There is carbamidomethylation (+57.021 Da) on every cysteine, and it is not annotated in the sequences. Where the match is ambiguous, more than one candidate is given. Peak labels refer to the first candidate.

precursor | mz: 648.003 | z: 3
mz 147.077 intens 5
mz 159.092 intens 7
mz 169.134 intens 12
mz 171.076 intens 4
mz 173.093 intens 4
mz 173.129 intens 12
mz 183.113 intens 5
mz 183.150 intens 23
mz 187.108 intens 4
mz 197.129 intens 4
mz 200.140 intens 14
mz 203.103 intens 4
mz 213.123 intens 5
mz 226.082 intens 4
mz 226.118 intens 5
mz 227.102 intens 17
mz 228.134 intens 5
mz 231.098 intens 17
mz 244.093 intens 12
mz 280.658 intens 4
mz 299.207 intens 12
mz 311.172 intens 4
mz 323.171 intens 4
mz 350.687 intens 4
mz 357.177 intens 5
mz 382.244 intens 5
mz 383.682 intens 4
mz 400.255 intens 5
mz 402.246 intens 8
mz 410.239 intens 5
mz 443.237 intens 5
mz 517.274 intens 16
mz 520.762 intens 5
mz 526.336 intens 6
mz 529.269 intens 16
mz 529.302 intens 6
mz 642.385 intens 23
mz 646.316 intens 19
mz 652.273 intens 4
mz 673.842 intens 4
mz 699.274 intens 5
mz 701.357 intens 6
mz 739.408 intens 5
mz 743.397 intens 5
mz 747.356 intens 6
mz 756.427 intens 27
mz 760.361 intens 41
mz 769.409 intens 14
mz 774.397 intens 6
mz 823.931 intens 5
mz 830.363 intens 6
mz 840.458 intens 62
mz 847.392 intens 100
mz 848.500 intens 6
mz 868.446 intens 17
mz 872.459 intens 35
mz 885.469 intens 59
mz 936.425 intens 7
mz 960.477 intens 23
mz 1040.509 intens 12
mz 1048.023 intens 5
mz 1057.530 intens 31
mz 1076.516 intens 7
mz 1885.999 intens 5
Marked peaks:
mz,ion
183.113,b2-17
200.140,b2
203.103,internal TE-28
226.082,internal NE-18
227.102,internal EP
228.134,y2-18
231.098,internal TE
244.093,internal NE
299.207,b3
357.177,internal ELN
382.244,b4-18
400.255,b4
402.246,y3
443.237,b8^2
517.274,y4
529.269,y9^2
529.302,b5
642.385,b6
646.316,y5
756.427,b7
760.361,y6
830.363,y7-17
847.392,y7
868.446,b8-17
885.469,b8
960.477,y8
1040.509,y9-17
1057.530,y9
Proposed peptides:
1. KAVTELNEPLSNEDRNL: 0.99
Formula: C81H136N24O31; Share of listed intensity explained: 62%; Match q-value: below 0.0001; From protein: 14-3-3 protein eta (Ywhah, P68510); Location: 28-44; Organism: Mus musculus; Precursor neutral mass: 1940.987 Da; Residues whose order the peaks leave open: K1-A2, R15-L17

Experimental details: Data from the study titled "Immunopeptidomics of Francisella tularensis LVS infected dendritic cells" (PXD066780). No protease was added before measurement. Instrument = Q Exactive.